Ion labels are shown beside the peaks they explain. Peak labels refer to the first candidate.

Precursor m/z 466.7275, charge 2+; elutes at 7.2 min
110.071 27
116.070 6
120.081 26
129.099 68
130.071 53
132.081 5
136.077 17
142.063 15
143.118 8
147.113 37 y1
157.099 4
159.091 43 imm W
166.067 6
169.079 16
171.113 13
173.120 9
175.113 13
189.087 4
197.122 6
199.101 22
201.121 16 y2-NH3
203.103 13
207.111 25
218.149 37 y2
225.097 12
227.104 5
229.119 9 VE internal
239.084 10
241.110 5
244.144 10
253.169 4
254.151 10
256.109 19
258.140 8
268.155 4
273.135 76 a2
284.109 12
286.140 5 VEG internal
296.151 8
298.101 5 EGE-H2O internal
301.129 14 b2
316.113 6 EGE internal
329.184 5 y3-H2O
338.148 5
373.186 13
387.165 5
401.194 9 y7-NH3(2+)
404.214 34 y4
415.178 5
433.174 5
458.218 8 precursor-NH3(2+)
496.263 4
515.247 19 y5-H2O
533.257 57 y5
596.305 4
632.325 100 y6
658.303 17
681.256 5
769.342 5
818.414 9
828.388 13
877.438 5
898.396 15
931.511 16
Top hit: NWVEGEAK [almost certain, 99%]
PTMs: none | Formula: C41H61N11O14 | Monoisotopic mass: 931.4399 Da | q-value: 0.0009 | Order not shown by the fragments: N1-W2, G5-E6

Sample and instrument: The proteins underwent trypsin digestion.